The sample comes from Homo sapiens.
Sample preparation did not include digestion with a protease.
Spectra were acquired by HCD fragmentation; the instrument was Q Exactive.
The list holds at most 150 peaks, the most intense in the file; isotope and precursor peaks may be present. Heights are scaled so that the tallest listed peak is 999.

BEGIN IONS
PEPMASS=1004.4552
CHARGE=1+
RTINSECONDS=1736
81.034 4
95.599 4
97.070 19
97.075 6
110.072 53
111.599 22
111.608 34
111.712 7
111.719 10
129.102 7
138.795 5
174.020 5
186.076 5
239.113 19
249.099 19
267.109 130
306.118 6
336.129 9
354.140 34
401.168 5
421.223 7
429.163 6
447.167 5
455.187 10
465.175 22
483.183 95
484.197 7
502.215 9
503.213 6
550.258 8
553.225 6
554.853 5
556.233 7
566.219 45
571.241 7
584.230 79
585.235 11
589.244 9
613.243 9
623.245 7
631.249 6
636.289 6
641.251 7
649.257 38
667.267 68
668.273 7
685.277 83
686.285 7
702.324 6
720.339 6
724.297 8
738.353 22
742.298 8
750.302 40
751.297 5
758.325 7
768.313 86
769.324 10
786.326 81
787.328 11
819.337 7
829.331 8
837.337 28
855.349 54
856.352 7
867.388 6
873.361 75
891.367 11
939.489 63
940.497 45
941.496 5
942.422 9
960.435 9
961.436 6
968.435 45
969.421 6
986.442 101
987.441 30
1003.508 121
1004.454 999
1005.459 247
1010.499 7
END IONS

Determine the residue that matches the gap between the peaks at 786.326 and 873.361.
Spacing 87.035 -> serine (S), residue mass 87.032.

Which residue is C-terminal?
That is leucine or isoleucine (L/I).

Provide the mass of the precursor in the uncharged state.
(m/z − 1.00728) × 1 = 1003.448 Da.

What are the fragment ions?
m/z 738.353: y7
m/z 867.388: y8
m/z 267.109: b2
m/z 354.140: b3
m/z 483.183: b4
m/z 584.230: b5
m/z 685.277: b6
m/z 786.326: b7
m/z 873.361: b8
m/z 720.339: y7-18
m/z 465.175: b4-18
m/z 566.219: b5-18
m/z 667.267: b6-18
m/z 768.313: b7-18
m/z 855.349: b8-18
m/z 239.113: a2
m/z 455.187: a4
m/z 556.233: a5
m/z 986.442: precursor-18
m/z 1004.454: precursor
m/z 110.072: Imm-H
m/z 585.235: b5 13C
m/z 668.273: b6-18 13C
m/z 686.285: b6 13C
m/z 787.328: b7 13C
m/z 856.352: b8-18 13C
m/z 987.441: precursor-18 13C
m/z 1005.459: precursor 13C

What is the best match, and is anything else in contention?
HESETTTSL
How sure: secure, 99%

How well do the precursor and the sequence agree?
The calculated m/z comes out at 1004.4531, for an error of +2.1 ppm.

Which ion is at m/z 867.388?
m/z: 867.388 | Ion: y8 | Description: the last 8 residues (ESETTTSL), charge 1+